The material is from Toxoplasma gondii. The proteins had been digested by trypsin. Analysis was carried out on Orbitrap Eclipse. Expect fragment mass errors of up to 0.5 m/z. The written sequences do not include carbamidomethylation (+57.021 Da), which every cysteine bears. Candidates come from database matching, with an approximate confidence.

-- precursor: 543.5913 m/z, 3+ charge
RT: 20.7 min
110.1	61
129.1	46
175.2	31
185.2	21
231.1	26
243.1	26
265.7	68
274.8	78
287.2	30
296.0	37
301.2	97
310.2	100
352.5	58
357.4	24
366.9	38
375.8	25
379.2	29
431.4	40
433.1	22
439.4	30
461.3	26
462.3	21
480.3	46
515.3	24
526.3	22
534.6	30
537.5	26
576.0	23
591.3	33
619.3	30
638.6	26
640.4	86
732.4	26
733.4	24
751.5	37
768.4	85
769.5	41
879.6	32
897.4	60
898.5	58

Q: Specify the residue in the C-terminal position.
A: Arginine, i.e. R.

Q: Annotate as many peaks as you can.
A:
ion	m/z
y1 +R	175.2
y3 +GF	379.2
y4 +T	480.3
y5 +C	640.4
y6 +Q	768.4
y7 +E	897.4
b4	461.3
b4(2+)	231.1
b5(2+) +S	274.8
b6 +A	619.3
b6(2+)	310.2
b7 +L	732.4
b7(2+)	366.9
b8(2+) +E	431.4
imm. H	110.1
y6 13C	769.5

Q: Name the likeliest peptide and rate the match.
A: HSVHSALEQCTGFR
Chance of being right: 0.99